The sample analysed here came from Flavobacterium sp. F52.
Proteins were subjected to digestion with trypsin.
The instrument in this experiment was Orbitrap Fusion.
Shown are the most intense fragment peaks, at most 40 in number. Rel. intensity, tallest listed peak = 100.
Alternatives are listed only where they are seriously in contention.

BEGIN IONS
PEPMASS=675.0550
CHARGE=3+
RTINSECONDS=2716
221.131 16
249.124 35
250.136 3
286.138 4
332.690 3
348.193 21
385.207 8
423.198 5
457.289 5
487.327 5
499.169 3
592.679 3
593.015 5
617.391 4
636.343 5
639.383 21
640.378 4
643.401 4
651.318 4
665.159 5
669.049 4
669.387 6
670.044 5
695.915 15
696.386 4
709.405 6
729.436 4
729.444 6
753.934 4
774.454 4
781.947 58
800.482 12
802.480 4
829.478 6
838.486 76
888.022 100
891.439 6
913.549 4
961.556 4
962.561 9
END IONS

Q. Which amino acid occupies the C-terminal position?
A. Lysine, written K.

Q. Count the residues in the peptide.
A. Number of residues: 19.

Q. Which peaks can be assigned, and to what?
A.
221.131: a2
249.124: b2
286.138: int. IGD
348.193: b3
385.207: int. VIGD
423.198: int. GDIH
457.289: y8^2
487.327: y4
639.383: y12^2
669.049: precursor-H2O^3
669.387: precursor-NH3^3
695.915: y13^2
729.444: y6
781.947: y15^2
800.482: y7
829.478: y16-H2O^2
838.486: y16^2
888.022: y17^2
961.556: y18^2

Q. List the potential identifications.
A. TFVIGDIHGGLLALEQVLK
How sure: 99%